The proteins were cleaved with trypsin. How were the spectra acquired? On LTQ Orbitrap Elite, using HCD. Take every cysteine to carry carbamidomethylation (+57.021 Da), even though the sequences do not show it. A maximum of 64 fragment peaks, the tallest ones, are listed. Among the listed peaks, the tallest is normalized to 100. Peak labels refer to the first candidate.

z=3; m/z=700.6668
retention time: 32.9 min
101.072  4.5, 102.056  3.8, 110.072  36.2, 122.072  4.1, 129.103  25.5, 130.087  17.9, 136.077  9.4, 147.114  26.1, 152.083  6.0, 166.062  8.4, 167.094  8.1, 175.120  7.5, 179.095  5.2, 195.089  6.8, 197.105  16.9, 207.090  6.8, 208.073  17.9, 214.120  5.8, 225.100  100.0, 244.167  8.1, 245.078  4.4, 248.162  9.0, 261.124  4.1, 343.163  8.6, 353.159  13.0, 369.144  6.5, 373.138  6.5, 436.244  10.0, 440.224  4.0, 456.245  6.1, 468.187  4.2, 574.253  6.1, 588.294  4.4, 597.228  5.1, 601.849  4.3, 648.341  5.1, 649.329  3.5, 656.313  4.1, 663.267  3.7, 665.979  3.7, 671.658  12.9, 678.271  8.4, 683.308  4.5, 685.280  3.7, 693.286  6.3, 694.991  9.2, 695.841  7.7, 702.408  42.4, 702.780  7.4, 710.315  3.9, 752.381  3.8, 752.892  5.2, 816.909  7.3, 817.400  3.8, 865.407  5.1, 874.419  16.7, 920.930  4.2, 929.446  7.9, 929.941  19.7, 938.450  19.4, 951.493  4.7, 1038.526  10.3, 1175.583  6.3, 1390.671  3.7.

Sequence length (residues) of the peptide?
Residues: 18.

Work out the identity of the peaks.
ion	m/z
imm Q	101.072
imm E	102.056
imm H	110.072
y1-H2O	129.103
y1-NH3	130.087
y1	147.114
a2	197.105
b2-H2O	207.090
b2	225.100
internal DE	245.078
y2	248.162
b3	353.159
internal QDE	373.138
y4	436.244
b4	468.187
y10^2	588.294
b5	597.228
y17^3	671.658
b6-NH3	693.286
precursor-NH3^3	694.991
y12^2	695.841
b6	710.315
y13^2	752.381
y14^2	816.909
y15-H2O^2	865.407
y15^2	874.419
y16-H2O^2	929.446
y16-NH3^2	929.941
y16^2	938.450
y8	951.493
y9	1038.526
y10	1175.583
y12	1390.671

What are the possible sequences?
SHQDEISQHSFRPDSTTK (near certain)